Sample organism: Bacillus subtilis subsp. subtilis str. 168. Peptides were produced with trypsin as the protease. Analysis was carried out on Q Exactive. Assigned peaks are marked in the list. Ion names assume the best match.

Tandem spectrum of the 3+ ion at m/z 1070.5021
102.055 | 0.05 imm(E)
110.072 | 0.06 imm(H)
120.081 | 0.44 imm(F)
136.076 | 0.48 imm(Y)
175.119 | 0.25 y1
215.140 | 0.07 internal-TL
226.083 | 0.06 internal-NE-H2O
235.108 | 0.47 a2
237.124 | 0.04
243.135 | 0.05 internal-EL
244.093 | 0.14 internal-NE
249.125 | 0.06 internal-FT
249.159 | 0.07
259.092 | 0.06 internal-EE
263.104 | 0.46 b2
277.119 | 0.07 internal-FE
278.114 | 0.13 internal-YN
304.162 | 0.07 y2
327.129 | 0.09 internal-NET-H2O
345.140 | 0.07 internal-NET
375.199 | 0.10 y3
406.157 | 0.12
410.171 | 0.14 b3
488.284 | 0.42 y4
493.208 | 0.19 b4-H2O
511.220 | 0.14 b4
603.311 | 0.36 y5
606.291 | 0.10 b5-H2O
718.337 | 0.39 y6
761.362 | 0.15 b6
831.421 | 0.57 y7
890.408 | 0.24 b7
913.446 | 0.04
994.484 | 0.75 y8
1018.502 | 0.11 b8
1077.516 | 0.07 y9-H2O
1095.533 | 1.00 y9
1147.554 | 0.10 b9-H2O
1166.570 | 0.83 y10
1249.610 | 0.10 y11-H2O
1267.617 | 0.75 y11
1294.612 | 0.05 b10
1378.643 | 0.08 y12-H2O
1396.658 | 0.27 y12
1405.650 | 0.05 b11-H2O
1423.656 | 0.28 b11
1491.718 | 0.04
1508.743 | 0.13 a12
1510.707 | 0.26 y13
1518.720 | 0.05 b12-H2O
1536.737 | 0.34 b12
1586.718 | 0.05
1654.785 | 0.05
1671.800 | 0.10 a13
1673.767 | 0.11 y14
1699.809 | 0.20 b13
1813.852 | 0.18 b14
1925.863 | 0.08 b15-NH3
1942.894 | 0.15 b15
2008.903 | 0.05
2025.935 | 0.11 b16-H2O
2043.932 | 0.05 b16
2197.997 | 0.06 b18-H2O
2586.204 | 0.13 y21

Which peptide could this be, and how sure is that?
DFFTLHEKFEELYNETATYIDDLAER
ID confidence: very high, 99%